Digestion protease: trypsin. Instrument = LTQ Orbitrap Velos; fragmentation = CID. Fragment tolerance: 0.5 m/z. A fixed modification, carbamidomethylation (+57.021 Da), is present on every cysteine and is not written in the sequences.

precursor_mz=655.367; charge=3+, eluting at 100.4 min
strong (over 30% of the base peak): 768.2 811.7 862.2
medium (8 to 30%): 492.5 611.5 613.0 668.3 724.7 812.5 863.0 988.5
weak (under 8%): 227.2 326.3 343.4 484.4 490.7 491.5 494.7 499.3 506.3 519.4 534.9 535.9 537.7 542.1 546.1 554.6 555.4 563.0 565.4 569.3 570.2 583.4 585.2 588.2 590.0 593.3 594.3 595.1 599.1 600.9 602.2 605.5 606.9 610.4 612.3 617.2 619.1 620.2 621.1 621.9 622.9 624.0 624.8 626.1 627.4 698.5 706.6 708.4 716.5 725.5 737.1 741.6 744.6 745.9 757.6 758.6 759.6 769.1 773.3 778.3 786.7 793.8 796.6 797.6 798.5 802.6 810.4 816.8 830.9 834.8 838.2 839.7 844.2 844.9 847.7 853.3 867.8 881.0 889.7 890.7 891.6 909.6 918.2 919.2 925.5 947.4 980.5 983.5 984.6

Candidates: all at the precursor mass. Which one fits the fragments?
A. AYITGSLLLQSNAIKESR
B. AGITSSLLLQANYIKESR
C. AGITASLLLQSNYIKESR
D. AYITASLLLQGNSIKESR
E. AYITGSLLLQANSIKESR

Best fit: B

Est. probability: 99%
Ion assignments: {"492.5": "b10++", "611.5": "y10++", "613.0": "y16+++", "668.3": "y11++", "724.7": "y12++", "768.2": "y13++", "811.7": "y14++", "862.2": "y15++", "980.5": "y8"}